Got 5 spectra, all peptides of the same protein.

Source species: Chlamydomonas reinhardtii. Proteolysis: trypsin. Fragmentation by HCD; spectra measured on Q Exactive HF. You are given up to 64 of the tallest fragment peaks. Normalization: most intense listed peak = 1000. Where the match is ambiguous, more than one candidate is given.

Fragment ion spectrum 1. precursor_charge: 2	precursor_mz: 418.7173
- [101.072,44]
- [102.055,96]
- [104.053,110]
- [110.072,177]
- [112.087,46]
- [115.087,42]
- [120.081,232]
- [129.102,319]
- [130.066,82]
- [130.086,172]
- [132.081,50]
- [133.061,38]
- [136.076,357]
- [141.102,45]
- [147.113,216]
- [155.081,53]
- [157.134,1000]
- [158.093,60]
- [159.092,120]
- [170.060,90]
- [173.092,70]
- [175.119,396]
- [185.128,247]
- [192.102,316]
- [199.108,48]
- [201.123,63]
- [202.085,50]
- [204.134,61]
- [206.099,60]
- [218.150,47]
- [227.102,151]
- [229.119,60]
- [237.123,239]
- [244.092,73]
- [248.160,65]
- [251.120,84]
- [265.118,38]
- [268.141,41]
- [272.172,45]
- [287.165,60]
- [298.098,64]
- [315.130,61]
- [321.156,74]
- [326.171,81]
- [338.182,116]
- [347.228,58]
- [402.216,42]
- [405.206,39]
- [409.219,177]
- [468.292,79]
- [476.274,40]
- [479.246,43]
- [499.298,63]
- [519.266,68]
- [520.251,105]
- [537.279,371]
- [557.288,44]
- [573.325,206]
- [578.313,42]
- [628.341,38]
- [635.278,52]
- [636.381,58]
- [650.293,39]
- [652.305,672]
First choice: ALDQAYR
Match confidence: 99%
What each peak is:
m/z 101.072: immonium Q
m/z 112.087: immonium R-17
m/z 136.076: immonium Y
m/z 157.134: a2
m/z 158.093: y1-17
m/z 175.119: y1
m/z 185.128: b2
m/z 201.123: int(LD-28)
m/z 229.119: int(LD)
m/z 244.092: int(DQ)
m/z 315.130: int(DQA)
m/z 321.156: y2-17
m/z 338.182: y2
m/z 409.219: y3
m/z 519.266: y4-18
m/z 520.251: y4-17
m/z 537.279: y4
m/z 635.278: y5-17
m/z 652.305: y5

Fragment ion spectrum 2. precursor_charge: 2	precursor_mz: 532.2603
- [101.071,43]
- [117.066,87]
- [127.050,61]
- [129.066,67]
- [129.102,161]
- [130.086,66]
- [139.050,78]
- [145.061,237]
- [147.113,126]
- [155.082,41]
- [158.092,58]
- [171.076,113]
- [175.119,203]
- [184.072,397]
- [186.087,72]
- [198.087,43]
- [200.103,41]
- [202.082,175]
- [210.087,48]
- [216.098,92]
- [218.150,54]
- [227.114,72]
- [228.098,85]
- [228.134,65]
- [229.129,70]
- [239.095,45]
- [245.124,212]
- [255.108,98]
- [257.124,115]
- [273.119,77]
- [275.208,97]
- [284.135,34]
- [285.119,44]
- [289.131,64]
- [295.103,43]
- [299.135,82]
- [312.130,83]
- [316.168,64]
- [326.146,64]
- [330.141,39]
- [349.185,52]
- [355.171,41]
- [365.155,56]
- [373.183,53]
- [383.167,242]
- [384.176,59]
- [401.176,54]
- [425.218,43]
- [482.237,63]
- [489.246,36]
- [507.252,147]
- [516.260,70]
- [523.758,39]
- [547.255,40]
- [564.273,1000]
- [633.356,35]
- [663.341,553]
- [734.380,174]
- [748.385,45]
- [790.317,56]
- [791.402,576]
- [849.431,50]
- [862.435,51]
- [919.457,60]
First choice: GSGAGAVGGTSSR
Match confidence: 99%
What each peak is:
m/z 101.071: int(GA-28)
m/z 117.066: a2
m/z 127.050: b2-18
m/z 129.066: int(GA)
m/z 145.061: b2
m/z 158.092: y1-17
m/z 175.119: y1
m/z 184.072: b3-18
m/z 186.087: int(GAG)
m/z 198.087: int(SGA-18)
m/z 200.103: int(AGA)
m/z 202.082: b3
m/z 216.098: int(SGA)
m/z 228.134: int(GAV)
m/z 245.124: y2-17
m/z 255.108: b4-18
m/z 257.124: int(GAGA)
m/z 273.119: b4
m/z 312.130: b5-18
m/z 330.141: b5
m/z 349.185: y3
m/z 373.183: a6
m/z 383.167: b6-18
m/z 401.176: b6
m/z 482.237: b7-18
m/z 489.246: y5-18
m/z 507.252: y5
m/z 564.273: y6
m/z 663.341: y7
m/z 734.380: y8
m/z 791.402: y9
m/z 862.435: y10
m/z 919.457: y11

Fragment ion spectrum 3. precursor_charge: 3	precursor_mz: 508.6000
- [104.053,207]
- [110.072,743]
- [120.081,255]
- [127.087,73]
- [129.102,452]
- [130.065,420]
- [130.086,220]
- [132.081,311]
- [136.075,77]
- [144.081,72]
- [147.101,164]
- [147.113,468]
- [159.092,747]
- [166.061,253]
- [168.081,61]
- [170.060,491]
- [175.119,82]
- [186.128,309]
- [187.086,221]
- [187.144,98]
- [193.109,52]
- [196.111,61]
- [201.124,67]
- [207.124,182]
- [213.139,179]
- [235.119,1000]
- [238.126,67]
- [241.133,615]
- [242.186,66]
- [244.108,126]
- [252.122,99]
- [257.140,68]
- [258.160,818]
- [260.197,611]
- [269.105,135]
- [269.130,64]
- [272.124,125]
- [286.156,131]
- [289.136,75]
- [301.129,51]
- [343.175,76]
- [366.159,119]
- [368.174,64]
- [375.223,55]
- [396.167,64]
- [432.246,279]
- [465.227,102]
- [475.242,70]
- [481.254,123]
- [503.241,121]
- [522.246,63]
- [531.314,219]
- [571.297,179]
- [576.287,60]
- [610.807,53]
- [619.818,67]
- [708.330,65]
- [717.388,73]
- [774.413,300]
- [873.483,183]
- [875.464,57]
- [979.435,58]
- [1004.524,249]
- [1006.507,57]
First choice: WVPHMVGWVGDLK
Match confidence: 99%
What each peak is:
m/z 104.053: immonium M
m/z 110.072: immonium H
m/z 129.102: y1-18
m/z 130.086: y1-17
m/z 147.113: y1
m/z 159.092: immonium W
m/z 207.124: int(PH-28)
m/z 235.119: int(PH)
m/z 242.186: y2-18
m/z 244.108: int(GW)
m/z 258.160: a2
m/z 260.197: y2
m/z 269.105: int(HM)
m/z 272.124: int(VGD)
m/z 286.156: b2
m/z 343.175: int(VGW)
m/z 366.159: int(PHM)
m/z 368.174: int(HMV)
m/z 375.223: y3
m/z 432.246: y4
m/z 465.227: int(VPHM)
m/z 522.246: int(PHMVG)
m/z 531.314: y5
m/z 571.297: y10^2
m/z 619.818: y11^2
m/z 708.330: int(PHMVGW)
m/z 717.388: y6
m/z 774.413: y7
m/z 873.483: y8
m/z 1004.524: y9

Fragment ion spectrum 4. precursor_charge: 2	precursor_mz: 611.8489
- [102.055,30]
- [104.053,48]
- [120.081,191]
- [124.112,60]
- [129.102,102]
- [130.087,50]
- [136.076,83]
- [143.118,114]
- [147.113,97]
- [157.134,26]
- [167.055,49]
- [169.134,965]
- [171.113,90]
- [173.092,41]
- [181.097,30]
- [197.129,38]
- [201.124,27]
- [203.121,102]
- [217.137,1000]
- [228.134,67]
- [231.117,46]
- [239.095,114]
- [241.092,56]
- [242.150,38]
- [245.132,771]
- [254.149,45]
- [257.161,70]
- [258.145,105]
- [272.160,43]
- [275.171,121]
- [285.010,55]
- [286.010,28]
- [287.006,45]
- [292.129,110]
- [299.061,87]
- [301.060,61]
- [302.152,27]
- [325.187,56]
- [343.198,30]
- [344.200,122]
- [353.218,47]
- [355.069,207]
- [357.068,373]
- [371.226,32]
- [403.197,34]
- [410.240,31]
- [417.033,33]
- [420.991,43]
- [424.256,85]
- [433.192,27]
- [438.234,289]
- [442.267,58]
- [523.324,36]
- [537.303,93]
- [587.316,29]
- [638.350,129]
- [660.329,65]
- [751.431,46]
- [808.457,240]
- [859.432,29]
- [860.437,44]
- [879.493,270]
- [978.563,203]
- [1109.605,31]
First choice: LMVAGLTVYQK
Match confidence: 99%
What each peak is:
m/z 104.053: immonium M
m/z 129.102: y1-18
m/z 130.087: y1-17
m/z 136.076: immonium Y
m/z 143.118: int(VA-28)
m/z 147.113: y1
m/z 171.113: int(VA)
m/z 201.124: int(TV)
m/z 203.121: int(MV-28)
m/z 217.137: a2
m/z 228.134: int(VAG)
m/z 231.117: int(MV)
m/z 242.150: int(AGL)
m/z 245.132: b2
m/z 254.149: int(GLT-18)
m/z 257.161: y2-18
m/z 258.145: y2-17
m/z 272.160: int(GLT)
m/z 275.171: y2
m/z 292.129: int(YQ)
m/z 302.152: int(MVA)
m/z 343.198: int(AGLT)
m/z 344.200: b3
m/z 371.226: int(GLTV)
m/z 438.234: y3
m/z 537.303: y4
m/z 638.350: y5
m/z 751.431: y6
m/z 808.457: y7
m/z 879.493: y8
m/z 978.563: y9
m/z 1109.605: y10

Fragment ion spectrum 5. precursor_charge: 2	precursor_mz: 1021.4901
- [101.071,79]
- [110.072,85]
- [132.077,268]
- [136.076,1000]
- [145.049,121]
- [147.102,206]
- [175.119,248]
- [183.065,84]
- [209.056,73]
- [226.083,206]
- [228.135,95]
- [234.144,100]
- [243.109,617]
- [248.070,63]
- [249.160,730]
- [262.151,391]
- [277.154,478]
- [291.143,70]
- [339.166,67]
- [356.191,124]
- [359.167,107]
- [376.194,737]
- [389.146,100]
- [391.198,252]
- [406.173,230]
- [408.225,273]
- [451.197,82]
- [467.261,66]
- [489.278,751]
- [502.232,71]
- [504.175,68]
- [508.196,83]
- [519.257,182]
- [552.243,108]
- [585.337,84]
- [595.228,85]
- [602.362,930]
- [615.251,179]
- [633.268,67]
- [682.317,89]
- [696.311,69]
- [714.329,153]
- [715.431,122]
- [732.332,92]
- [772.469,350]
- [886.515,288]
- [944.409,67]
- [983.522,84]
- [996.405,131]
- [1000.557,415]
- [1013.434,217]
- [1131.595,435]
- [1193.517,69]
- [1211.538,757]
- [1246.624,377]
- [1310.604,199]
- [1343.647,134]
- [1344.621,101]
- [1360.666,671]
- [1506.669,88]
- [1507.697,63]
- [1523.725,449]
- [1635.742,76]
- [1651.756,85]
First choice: YLNQYNDMNNGILLNSR
Match confidence: 99%
What each peak is:
m/z 101.071: immonium Q
m/z 136.076: immonium Y
m/z 175.119: y1
m/z 228.135: int(LN)
m/z 243.109: int(NQ)
m/z 249.160: a2
m/z 262.151: y2
m/z 277.154: b2
m/z 356.191: int(LNQ)
m/z 359.167: y3-17
m/z 376.194: y3
m/z 391.198: b3
m/z 406.173: int(NQY)
m/z 489.278: y4
m/z 502.232: b4-17
m/z 519.257: b4
m/z 585.337: y5-17
m/z 602.362: y5
m/z 682.317: b5
m/z 772.469: y7
m/z 886.515: y8
m/z 983.522: y9-17
m/z 1000.557: y9
m/z 1131.595: y10
m/z 1246.624: y11
m/z 1343.647: y12-17
m/z 1360.666: y12
m/z 1523.725: y13

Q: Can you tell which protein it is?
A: PAS domain-containing protein (CHLRE_08g362100v5, A0A2K3DGM5).